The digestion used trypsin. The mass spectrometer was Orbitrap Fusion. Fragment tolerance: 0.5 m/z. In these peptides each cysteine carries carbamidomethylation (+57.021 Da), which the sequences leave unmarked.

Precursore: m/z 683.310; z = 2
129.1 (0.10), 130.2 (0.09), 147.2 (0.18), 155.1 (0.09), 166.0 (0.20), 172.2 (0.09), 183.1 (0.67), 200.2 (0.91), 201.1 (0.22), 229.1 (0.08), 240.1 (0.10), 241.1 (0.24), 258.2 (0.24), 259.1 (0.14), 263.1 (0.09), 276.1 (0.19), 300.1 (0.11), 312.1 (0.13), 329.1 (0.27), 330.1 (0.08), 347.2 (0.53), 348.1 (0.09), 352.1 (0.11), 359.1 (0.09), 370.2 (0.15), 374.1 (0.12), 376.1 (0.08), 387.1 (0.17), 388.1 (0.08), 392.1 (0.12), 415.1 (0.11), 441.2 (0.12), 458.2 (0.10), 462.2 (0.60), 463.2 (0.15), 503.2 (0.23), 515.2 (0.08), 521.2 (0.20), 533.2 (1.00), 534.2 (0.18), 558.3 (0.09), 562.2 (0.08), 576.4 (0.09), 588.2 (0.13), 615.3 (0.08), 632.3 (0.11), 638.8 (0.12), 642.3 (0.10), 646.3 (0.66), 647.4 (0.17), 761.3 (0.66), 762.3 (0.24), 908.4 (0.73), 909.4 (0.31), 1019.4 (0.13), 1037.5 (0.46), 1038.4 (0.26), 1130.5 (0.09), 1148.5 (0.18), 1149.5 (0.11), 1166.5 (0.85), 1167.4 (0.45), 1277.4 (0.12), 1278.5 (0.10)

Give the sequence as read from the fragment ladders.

Neutral mass 1364.605 Da (precursor m/z 683.310, 2+).

The y ladder begins at 19.018 (water plus a proton) and is read from the C-terminus:
y1 147.2: +128.2 = K/Q
y2 276.1: +128.9 = E
y3 347.2: +71.1 = A
y4 462.2: +115.0 = D
y5 533.2: +71.0 = A
y6 646.3: +113.1 = L/I
y7 761.3: +115.0 = D
y8 908.4: +147.1 = F
y9 1037.5: +129.1 = E
y10 1166.5: +129.0 = E
Last y ion to whole peptide (MH+): 199.1 = a gap that fits A + K/Q (order open)

b ions: N-terminus first, starting mass one proton (1.007):
b2 200.2: +199.2 = a gap that fits A + K/Q (order open)
b3 329.1: +128.9 = E
b4 458.2: +129.1 = E
b? 1019.4: +561.2 = a gap (residues unknown)
From the last b ion to the whole peptide (MH+, less water): 328.2 = a gap (residues unknown)

Result: (199.2 Da)EEFDLADAE(K/Q), incomplete where a mass is shown. Leu and Ile weigh the same, so both are written L.

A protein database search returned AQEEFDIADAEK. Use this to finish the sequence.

Gap 199.2 -> AQ (199.096)
Peptide mass: 1364.610 Da (calculated).

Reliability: 0.99
Matched peaks: 129.1 = y1-H2O; 147.2 = y1; 172.2 = a2; 183.1 = b2-NH3; 200.2 = b2; 276.1 = y2; 312.1 = b3-NH3; 329.1 = b3; 347.2 = y3; 441.2 = b4-NH3; 458.2 = b4; 462.2 = y4; 463.2 = y4 M+1; 515.2 = y5-H2O; 533.2 = y5; 534.2 = y5 M+1; 588.2 = b5-NH3; 646.3 = y6; 647.4 = y6 M+1; 761.3 = y7; 762.3 = y7 M+1; 908.4 = y8; 909.4 = y8 M+1; 1019.4 = b9; 1037.5 = y9; 1038.4 = y9 M+1; 1148.5 = y10-H2O; 1166.5 = y10; 1167.4 = y10 M+1